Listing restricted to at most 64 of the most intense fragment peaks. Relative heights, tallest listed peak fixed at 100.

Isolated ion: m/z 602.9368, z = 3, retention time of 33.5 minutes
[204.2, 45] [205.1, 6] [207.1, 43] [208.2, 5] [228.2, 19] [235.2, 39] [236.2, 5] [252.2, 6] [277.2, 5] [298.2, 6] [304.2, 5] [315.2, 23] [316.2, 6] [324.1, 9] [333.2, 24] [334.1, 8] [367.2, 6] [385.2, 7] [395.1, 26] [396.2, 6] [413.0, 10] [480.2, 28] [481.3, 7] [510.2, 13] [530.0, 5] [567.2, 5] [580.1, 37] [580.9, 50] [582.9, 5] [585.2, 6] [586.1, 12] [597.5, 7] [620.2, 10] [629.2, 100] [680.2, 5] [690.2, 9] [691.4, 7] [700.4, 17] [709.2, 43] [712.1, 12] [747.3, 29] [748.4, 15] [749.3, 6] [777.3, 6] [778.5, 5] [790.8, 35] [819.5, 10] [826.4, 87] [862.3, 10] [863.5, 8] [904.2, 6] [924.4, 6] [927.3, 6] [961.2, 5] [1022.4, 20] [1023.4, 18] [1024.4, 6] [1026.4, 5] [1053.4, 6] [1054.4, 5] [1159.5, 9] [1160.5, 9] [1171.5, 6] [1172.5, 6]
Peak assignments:
  204.2 y2
  333.2 y3
  480.2 y4
  690.2 y6
  747.3 y7
  862.3 y8
  1022.4 y9
  1159.5 y10
  580.1 y10^2
  629.2 y11^2
  709.2 y12^2
  790.8 y13^2
  228.2 b3
  315.2 y3-H2O
  927.3 b8-H2O
  481.3 y4 13C
  748.4 y7 13C
Peptide: GVAYC[Carbamidomethyl]PHC[Carbamidomethyl]DGPLFEGK
Confidence: very high
Chemical formula: C79H115N21O24S2; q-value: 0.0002; Source protein: NADH dehydrogenase (ahpF, P42974); Position in protein: 333-348; Organism: Bacillus subtilis; Neutral mass: 1805.789 Da; Residues whose order the peaks leave open: G1-A3, P11-L12, G15-K16

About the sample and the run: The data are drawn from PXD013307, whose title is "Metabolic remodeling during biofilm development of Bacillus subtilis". Source organism: Bacillus subtilis subsp. subtilis NCIB 3610 = ATCC 6051 = DSM 10. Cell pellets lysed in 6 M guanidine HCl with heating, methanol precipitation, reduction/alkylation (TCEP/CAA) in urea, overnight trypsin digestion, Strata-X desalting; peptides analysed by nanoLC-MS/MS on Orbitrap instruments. Recorded for this sample: strain: NCIB 3610; material: pellicle biofilm cells; time: 32 h. Cleaved with trypsin. Ion dissociation was performed by HCD. Expect fragment mass errors of up to 0.5 m/z.